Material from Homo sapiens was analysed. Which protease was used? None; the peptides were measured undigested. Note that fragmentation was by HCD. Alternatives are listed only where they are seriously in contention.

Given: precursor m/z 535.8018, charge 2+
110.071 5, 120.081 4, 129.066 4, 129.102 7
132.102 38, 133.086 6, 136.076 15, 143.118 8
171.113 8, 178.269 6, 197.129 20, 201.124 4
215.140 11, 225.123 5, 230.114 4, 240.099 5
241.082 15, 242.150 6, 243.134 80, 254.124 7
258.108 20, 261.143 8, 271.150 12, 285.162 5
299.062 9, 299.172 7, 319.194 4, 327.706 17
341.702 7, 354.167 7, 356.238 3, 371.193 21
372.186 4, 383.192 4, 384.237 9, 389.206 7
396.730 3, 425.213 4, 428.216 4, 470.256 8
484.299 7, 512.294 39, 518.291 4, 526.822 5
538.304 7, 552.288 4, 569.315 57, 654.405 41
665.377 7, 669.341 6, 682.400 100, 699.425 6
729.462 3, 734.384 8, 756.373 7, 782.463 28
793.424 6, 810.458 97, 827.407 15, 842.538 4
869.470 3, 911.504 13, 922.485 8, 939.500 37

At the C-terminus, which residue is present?
Leucine or isoleucine (L/I).

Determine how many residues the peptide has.
Residues: 9.

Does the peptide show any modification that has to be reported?
Modifications to report: none.

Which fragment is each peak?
[(682.400, "b6"), (810.458, "b7"), (243.134, "y2-H2O"), (569.315, "b5"), (654.405, "a6"), (512.294, "b4"), (132.102, "y1"), (939.500, "b8"), (782.463, "a7"), (371.193, "y3-H2O"), (258.108, "internal QE"), (911.504, "a8"), (271.150, "b2"), (384.237, "b3"), (470.256, "b8²⁺"), (922.485, "b8-NH3"), (171.113, "internal GL"), (143.118, "internal GL-CO"), (261.143, "y2"), (484.299, "a4"), (341.702, "b6²⁺"), (389.206, "y3"), (254.124, "b2-NH3"), (299.172, "internal LQG"), (665.377, "b6-NH3"), (242.150, "internal LQ"), (793.424, "b7-NH3"), (285.162, "b5²⁺"), (240.099, "internal QE-H2O"), (552.288, "b5-NH3"), (230.114, "internal QE-CO"), (428.216, "internal GLQE"), (356.238, "a3"), (396.730, "b7-H2O²⁺")]

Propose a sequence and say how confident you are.
NRLQGLQEL - confident

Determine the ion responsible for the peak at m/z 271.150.
m/z 271.150 is identified as b2, representing the first 2 residues (NR), charge 1+.

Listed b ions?
b2, b3, b4, b5, b6, b7 and b8.

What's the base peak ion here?
m/z 682.400, ion b6, the first 6 residues (NRLQGL), charge 1+.